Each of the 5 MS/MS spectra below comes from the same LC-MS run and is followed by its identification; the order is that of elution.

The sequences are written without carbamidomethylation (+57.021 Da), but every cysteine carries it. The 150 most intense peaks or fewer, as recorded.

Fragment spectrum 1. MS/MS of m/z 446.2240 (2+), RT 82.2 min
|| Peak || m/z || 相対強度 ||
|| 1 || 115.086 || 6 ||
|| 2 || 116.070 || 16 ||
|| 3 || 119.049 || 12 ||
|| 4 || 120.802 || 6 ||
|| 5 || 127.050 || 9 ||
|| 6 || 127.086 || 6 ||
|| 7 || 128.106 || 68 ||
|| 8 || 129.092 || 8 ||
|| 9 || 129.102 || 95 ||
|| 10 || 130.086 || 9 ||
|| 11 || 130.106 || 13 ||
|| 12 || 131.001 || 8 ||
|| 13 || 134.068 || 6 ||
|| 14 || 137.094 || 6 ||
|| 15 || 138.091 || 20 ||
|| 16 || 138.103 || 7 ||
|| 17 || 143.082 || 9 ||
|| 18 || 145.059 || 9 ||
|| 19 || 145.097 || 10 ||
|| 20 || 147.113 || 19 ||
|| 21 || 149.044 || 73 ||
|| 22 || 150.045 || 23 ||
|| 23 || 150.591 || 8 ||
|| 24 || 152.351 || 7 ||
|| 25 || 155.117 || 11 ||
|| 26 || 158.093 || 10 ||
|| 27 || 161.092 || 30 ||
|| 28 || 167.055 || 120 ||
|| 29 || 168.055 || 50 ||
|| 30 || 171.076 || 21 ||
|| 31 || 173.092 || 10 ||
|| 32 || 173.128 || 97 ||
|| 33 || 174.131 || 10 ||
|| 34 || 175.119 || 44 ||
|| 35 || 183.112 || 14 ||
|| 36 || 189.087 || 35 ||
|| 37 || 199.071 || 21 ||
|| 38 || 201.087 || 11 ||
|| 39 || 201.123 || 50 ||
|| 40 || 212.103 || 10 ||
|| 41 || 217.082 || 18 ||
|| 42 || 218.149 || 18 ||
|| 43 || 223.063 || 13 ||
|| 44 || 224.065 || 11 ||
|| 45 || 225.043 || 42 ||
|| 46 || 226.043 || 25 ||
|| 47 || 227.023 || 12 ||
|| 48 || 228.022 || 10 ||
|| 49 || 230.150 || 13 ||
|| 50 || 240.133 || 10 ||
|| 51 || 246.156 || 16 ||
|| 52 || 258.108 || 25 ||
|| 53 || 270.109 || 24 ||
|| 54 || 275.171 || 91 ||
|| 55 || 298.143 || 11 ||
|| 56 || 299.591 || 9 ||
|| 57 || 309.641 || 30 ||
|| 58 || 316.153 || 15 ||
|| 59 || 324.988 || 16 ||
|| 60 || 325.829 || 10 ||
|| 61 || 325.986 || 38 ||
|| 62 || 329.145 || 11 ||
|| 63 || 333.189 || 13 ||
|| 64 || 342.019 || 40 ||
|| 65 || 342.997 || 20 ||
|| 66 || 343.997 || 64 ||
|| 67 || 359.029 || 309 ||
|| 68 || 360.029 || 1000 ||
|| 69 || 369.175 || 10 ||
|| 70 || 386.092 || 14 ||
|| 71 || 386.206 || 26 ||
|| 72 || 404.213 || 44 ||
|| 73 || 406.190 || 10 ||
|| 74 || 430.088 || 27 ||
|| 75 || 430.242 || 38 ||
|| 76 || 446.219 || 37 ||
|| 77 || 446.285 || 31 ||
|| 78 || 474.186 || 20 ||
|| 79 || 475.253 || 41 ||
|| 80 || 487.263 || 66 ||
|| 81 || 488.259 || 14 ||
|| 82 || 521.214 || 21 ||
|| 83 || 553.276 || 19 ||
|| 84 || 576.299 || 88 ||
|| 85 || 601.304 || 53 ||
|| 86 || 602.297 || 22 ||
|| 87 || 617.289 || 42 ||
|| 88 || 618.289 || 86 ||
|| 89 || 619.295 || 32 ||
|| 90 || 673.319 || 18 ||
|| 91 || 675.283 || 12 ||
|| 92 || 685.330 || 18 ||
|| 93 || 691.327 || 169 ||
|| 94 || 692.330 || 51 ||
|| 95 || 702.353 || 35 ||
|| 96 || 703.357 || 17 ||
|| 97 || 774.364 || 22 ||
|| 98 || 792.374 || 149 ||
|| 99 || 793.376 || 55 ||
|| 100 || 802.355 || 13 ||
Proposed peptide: VTDTAEGAK 99%
Formula: C36H62N10O16
Mass error: -1.2 ppm
Organism: Mycobacterium tuberculosis
Precursor neutral mass: 890.433 Da
Residues whose order the peaks leave open: none
Ions assigned: 129.102 y1-18; 130.086 y1-17; 130.106 y1-18 13C; 147.113 y1; 173.128 a2; 174.131 a2 13C; 183.112 b2-18; 201.123 b2; 218.149 y2; 258.108 AEG internal; 275.171 y3; 298.143 b3-18; 316.153 b3; 329.145 AEGA internal; 386.206 y4-18; 404.213 y4; 475.253 y5; 576.299 y6; 673.319 y7-18; 691.327 y7; 692.330 y7 13C; 774.364 y8-18; 792.374 y8; 793.376 y8 13C

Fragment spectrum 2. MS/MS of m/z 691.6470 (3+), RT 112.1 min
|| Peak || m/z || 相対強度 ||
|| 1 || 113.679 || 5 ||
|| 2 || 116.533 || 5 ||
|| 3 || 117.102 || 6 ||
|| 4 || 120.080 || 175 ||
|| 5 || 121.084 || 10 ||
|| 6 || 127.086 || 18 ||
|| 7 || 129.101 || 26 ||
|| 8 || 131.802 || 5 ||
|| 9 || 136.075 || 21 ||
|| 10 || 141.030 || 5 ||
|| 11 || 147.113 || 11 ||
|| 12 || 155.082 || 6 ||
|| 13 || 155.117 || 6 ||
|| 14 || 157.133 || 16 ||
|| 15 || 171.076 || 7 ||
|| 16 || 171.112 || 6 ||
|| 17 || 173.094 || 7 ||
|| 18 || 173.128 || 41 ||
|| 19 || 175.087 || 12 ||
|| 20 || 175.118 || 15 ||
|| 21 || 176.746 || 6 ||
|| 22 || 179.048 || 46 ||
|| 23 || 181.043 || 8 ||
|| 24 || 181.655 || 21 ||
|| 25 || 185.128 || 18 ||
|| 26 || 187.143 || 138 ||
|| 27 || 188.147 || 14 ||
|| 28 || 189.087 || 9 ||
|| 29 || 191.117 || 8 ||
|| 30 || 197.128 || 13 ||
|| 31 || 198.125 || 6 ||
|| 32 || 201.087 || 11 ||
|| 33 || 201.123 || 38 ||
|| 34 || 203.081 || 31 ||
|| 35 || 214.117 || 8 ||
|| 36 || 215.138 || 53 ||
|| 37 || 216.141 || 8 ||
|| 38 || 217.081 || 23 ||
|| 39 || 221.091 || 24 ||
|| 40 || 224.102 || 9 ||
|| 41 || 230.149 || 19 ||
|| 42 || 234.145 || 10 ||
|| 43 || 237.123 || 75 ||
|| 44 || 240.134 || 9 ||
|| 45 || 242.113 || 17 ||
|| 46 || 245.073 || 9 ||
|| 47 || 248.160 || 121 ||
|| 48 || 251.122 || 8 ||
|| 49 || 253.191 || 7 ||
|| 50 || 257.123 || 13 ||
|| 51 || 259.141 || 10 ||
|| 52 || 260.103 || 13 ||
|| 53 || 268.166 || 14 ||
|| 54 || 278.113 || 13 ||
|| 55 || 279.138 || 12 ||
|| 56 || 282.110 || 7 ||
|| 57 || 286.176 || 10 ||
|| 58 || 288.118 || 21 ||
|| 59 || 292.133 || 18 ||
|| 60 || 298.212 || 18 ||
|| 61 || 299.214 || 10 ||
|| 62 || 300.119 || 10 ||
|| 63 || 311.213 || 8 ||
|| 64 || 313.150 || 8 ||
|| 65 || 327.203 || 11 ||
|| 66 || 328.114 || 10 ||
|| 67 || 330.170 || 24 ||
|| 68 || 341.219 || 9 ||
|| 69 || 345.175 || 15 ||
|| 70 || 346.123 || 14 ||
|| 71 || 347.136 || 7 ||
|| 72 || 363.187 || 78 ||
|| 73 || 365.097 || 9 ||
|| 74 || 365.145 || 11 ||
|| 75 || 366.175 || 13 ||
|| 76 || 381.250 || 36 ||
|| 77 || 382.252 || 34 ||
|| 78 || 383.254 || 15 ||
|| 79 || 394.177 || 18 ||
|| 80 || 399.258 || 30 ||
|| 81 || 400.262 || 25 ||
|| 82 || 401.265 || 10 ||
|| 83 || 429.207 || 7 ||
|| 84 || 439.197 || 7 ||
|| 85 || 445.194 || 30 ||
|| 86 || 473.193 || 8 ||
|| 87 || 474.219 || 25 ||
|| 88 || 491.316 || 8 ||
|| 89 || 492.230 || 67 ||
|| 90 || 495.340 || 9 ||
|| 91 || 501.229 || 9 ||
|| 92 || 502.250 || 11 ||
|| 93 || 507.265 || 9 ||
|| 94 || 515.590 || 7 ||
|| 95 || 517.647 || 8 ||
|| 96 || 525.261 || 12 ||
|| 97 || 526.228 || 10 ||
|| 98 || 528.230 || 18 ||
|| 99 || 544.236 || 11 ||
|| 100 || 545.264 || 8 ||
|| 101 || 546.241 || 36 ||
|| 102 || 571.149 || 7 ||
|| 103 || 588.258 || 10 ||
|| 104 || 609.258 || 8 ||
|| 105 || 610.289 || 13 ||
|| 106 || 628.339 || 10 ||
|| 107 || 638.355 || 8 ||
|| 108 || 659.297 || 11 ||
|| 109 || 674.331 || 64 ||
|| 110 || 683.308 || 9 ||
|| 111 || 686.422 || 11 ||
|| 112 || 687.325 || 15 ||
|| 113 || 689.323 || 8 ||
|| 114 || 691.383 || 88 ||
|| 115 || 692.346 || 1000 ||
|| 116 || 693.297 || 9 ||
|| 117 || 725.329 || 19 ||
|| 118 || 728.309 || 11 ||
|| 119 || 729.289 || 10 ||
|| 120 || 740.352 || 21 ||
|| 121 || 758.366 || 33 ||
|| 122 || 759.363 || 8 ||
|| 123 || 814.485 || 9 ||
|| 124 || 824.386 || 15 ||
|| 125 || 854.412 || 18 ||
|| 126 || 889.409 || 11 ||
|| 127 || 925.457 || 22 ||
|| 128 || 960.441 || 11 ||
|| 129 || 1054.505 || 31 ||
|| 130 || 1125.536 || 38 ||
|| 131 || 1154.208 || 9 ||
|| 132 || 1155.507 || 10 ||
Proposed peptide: TISEAGQAMASTEGNVTGMFA 90%
Formula: C85H137N23O33S2
Mass error: +0.1 ppm
Organism: Mycobacterium tuberculosis
Precursor neutral mass: 2071.919 Da
Residues whose order the peaks leave open: T1-I2, S3-A5, G6-Q7, S11-V16, T17-M19, F20-A21
Ions assigned: 120.080 F immonium; 121.084 F immonium 13C; 187.143 a2; 188.147 a2 13C; 197.128 b2-18; 215.138 b2; 216.141 b2 13C; 237.123 y2; 257.123 AGQ internal; 288.118 SEA internal; 502.250 b5; 526.228 y5; 687.325 b7; 740.352 b8-18; 758.366 b8; 759.363 b8 13C; 889.409 b9; 960.441 b10

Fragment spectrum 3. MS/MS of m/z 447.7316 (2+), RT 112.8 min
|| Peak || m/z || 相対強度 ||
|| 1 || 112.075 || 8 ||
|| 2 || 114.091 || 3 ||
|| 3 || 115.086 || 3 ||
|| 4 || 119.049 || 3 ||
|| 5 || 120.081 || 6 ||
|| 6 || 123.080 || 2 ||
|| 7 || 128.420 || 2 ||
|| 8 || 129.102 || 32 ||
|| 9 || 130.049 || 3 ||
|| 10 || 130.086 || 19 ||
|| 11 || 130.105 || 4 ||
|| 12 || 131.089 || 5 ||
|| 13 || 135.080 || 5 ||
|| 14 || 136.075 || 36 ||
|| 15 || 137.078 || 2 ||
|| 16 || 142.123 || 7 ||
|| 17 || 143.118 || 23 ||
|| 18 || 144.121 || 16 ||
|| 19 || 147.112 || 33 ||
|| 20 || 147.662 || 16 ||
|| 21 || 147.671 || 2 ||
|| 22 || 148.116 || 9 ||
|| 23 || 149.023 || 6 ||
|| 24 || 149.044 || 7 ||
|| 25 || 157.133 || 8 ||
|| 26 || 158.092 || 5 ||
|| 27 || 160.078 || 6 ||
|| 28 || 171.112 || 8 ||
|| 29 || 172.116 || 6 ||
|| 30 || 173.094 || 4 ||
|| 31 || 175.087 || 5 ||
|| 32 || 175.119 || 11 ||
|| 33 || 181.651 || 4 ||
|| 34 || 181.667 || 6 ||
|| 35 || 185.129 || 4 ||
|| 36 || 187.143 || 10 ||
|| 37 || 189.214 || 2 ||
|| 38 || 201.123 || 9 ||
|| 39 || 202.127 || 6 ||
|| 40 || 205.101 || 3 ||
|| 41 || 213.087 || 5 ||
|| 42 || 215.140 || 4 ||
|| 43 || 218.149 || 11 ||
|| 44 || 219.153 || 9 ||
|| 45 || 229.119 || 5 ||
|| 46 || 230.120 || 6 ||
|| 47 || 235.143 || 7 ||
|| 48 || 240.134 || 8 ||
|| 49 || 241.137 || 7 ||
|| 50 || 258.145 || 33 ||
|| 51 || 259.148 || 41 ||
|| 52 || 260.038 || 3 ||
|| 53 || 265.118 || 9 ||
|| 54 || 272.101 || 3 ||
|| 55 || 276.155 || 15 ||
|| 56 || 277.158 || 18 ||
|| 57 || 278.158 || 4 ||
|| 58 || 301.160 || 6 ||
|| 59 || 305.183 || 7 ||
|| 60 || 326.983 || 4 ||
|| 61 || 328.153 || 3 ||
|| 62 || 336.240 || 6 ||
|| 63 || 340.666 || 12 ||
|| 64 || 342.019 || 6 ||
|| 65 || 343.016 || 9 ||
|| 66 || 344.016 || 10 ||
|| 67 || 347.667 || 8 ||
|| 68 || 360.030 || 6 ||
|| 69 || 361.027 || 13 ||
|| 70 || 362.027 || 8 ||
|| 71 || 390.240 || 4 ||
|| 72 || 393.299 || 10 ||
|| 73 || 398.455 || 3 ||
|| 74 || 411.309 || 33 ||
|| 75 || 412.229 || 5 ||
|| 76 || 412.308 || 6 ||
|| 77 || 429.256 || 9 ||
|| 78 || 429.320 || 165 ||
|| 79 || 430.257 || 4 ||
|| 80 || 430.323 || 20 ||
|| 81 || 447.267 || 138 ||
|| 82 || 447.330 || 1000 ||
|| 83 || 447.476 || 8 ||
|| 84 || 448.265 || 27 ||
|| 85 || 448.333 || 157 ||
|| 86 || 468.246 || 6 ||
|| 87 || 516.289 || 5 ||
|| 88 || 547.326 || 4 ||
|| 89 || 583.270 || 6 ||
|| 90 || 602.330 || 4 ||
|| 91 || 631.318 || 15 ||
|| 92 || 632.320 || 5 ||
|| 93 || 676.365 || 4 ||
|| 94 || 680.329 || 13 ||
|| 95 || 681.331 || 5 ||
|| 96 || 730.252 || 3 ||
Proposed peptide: ITPDYSAK 99%
Formula: C40H63N9O14
Mass error: -0.9 ppm
Organism: Mycobacterium tuberculosis
Precursor neutral mass: 893.449 Da
Residues whose order the peaks leave open: I1-T2
Ions assigned: 129.102 y1-18; 130.086 y1-17; 130.105 y1-18 13C; 131.089 y1-17 13C; 136.075 Y immonium; 137.078 Y immonium 13C; 147.112 y1; 148.116 y1 13C; 187.143 a2; 201.123 y2-17; 215.140 b2; 218.149 y2; 305.183 y3; 340.666 y6^2; 468.246 y4; 583.270 y5; 680.329 y6; 681.331 y6 13C

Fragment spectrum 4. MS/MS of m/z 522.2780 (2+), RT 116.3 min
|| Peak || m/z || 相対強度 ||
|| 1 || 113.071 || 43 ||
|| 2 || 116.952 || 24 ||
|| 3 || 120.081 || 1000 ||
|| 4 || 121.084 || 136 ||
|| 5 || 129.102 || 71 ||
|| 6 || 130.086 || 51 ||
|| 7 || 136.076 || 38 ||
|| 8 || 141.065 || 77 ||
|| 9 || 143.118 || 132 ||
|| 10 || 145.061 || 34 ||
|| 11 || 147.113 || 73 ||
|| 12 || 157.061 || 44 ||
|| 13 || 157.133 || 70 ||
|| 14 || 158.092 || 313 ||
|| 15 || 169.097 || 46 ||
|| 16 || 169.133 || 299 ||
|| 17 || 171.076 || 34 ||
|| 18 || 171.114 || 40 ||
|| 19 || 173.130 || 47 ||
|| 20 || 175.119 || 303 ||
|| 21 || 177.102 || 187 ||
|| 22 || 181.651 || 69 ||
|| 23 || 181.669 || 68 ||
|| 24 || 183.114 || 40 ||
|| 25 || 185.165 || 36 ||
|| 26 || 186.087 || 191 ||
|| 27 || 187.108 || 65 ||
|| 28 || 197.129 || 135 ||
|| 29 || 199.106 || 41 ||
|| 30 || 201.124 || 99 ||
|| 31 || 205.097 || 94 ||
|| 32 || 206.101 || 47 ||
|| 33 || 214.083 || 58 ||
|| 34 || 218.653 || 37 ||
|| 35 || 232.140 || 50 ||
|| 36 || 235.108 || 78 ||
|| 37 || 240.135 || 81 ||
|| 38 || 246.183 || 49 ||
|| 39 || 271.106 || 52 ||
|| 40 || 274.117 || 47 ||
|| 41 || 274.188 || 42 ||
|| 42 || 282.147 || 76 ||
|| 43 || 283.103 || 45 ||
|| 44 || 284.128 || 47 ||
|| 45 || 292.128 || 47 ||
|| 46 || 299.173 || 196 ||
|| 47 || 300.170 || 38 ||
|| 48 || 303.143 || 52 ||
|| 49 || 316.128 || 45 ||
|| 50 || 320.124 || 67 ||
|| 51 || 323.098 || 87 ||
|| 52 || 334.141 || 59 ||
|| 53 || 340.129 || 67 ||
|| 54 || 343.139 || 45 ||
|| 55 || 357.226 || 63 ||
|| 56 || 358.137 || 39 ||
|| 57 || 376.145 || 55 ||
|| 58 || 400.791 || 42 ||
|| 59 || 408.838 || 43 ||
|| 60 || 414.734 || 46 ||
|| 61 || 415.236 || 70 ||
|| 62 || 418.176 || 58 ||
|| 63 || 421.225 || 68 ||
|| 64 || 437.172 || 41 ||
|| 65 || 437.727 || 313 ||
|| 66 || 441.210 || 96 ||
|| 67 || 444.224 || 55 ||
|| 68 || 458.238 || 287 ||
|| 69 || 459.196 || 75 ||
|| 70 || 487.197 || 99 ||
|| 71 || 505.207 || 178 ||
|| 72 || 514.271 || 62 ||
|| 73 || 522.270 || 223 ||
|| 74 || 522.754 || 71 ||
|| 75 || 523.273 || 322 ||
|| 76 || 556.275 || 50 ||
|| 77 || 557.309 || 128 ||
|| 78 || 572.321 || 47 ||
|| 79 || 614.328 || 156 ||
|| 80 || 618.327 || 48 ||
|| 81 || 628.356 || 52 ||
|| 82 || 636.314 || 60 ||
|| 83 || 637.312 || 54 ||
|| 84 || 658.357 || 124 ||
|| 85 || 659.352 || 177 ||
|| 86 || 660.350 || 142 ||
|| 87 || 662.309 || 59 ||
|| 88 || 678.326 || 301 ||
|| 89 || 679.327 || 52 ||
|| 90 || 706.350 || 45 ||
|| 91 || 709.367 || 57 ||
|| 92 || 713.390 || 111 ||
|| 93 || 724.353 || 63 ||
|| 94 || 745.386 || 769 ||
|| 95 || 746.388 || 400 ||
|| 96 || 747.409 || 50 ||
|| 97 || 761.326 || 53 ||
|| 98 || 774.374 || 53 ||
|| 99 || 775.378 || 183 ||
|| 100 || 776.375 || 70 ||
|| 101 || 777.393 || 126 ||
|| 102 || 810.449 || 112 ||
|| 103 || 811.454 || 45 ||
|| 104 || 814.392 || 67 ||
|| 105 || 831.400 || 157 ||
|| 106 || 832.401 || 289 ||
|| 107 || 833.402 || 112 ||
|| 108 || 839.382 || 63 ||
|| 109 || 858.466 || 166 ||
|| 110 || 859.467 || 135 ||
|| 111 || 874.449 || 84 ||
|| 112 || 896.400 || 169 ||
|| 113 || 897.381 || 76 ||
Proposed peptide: NAISTVPADR 99%
Formula: C43H74N14O16
Mass error: +0.7 ppm
Organism: Mycobacterium tuberculosis
Precursor neutral mass: 1042.541 Da
Residues whose order the peaks leave open: N1-A2, P7-D9
Ions assigned: 158.092 a2; 175.119 y1; 186.087 b2; 282.147 b3-17; 299.173 b3; 421.225 y8-17^2; 441.210 y4-17; 458.238 y4; 557.309 y5; 658.357 y6; 745.386 y7; 746.388 y7 13C; 858.466 y8; 859.467 y8 13C

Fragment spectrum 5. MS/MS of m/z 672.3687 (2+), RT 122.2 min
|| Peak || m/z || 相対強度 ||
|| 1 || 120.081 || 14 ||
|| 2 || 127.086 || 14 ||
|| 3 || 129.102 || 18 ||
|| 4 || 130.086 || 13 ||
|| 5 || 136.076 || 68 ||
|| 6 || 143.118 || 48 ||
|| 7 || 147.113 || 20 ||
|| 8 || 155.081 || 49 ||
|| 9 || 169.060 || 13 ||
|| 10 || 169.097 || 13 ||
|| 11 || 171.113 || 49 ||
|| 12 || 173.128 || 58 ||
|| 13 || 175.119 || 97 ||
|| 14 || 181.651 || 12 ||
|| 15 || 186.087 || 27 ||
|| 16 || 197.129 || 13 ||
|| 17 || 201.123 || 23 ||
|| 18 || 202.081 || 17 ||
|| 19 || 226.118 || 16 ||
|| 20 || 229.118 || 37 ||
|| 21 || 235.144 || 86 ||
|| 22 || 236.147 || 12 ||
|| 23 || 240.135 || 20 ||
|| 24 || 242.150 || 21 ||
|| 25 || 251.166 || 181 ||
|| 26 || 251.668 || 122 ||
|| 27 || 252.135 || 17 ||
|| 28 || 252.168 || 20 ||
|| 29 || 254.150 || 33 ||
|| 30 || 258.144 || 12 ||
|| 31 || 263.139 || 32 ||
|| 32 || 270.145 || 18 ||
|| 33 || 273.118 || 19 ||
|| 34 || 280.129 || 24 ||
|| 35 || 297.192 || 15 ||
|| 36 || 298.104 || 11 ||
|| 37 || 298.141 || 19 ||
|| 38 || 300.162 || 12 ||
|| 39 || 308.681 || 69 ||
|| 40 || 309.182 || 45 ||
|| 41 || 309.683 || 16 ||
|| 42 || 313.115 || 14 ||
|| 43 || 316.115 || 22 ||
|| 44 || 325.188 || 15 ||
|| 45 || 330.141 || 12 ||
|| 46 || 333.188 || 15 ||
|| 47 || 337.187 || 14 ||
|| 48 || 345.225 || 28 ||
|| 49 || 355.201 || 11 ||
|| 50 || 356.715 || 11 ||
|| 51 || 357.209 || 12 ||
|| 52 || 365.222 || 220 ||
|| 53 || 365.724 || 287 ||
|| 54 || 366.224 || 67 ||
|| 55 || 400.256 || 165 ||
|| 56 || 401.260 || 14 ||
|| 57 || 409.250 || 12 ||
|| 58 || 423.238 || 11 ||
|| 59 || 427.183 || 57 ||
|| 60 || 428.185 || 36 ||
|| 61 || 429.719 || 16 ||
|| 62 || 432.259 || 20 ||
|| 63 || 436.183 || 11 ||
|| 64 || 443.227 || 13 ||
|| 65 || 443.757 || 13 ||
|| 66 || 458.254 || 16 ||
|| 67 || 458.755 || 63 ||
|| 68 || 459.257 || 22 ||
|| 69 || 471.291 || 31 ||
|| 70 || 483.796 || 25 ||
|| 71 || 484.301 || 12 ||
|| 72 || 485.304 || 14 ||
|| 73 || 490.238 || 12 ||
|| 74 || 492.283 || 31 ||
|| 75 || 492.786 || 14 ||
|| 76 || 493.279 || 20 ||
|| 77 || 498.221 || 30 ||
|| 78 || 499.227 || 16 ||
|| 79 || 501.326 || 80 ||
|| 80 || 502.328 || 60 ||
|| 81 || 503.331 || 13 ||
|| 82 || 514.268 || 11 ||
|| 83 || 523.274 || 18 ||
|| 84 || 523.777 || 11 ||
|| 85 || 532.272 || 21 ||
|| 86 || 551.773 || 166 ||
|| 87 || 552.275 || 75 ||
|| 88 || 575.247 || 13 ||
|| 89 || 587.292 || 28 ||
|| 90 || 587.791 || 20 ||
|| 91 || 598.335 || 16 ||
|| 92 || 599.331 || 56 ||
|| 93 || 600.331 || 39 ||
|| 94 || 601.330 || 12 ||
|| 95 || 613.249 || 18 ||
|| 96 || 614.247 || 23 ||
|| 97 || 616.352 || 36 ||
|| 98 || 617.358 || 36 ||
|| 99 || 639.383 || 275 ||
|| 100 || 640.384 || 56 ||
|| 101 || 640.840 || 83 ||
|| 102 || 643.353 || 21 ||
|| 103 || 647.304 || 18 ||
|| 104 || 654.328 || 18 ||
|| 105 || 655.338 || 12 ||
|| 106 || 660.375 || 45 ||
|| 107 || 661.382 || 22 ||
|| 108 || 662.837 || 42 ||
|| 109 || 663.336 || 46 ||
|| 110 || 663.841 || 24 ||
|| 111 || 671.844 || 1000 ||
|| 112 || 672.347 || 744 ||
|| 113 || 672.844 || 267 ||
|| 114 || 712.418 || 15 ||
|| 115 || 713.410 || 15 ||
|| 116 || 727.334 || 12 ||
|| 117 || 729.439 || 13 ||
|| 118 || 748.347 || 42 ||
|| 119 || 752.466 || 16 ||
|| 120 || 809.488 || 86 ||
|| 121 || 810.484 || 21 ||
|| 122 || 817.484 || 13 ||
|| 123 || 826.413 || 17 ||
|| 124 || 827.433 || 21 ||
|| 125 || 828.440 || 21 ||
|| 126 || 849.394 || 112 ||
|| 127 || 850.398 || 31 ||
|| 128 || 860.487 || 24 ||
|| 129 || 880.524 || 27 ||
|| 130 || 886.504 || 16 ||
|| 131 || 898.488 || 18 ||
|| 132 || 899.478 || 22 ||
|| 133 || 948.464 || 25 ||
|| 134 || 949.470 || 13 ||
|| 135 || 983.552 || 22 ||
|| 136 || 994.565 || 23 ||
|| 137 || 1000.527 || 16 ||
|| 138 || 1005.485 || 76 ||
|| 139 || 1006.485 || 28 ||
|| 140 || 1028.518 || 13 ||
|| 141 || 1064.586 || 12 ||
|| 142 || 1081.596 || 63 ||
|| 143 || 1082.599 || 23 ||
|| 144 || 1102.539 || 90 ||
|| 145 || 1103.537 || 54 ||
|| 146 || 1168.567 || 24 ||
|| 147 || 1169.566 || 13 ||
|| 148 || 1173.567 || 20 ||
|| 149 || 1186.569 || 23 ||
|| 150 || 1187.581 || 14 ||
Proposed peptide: VYSNAGIPAAPGVK 99%
Formula: C61H98N16O18
Mass error: -1.2 ppm
Organism: Mycobacterium tuberculosis
Precursor neutral mass: 1342.723 Da
Residues whose order the peaks leave open: V1-Y2, P8-A9, P11-V13
Ions assigned: 129.102 y1-18; 130.086 y1-17; 136.076 Y immonium; 147.113 y1; 226.118 APG internal; 235.144 a2; 236.147 a2 13C; 240.135 PAA internal; 242.150 AGI internal; 254.150 PGV internal; 263.139 b2; 273.118 SNA internal; 325.188 APGV internal; 330.141 SNAG internal; 337.187 PAAP internal; 400.256 y4; 401.260 y4 13C; 436.183 YSNA internal; 471.291 y5; 493.279 PAAPGV internal; 575.247 b6-17; 639.383 y7; 640.384 y7 13C; 752.466 y8; 809.488 y9; 810.484 y9 13C; 880.524 y10; 994.565 y11; 1081.596 y12; 1082.599 y12 13C

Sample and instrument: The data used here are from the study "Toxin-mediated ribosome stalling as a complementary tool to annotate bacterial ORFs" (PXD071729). Sample origin: Mycobacterium tuberculosis H37Rv. Proteins were cut into peptides with trypsin. Instrument for these spectra: Orbitrap Eclipse.